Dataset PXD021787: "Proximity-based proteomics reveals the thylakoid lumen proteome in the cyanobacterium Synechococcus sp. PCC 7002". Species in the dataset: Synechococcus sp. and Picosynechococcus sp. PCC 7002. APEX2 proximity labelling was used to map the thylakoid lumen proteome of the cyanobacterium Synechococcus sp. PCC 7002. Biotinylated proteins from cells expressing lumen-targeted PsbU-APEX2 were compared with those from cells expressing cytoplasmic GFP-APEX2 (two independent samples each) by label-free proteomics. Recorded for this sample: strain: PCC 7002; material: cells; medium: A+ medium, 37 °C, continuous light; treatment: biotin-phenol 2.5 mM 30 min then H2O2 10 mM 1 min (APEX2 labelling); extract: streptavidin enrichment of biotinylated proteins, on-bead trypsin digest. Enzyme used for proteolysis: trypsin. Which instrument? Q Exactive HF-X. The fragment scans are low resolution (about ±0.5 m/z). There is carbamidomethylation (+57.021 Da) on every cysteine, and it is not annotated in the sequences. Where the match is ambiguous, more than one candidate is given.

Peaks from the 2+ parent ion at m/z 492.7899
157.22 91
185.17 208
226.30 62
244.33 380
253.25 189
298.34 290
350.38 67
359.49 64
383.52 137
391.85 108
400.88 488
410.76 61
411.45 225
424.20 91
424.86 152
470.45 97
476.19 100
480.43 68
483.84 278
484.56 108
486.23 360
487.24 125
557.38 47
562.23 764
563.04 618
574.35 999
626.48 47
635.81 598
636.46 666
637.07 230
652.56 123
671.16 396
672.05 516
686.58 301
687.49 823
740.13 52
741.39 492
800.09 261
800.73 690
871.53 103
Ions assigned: y2 +PK 244.33; y3 +D 359.49; y5 +SQ 574.35; y6 +L 687.49; y7 +I 800.73; y7++ 400.88; y8 +A 871.53; b2 +IA 185.17; b3 +I 298.34; b4 +L 411.45; b6 +SQ 626.48; b7 +D 741.39; y2-H2O 226.30; y5-NH3 557.38; y7-H2O++ 391.85; b5-H2O 480.43; a2 157.22; a5 or y4-NH3 470.45; p-H2O++ 483.84
Sequences that fit:
1) IAILSQDPK - confident
Modified residues: none
Formula: C44H77N11O14
Share of listed intensity explained: 48%
Bond coverage: 6 of 8
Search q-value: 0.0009
Measured neutral mass: 983.565 Da
Order taken from the database: S5-Q6, P8-K9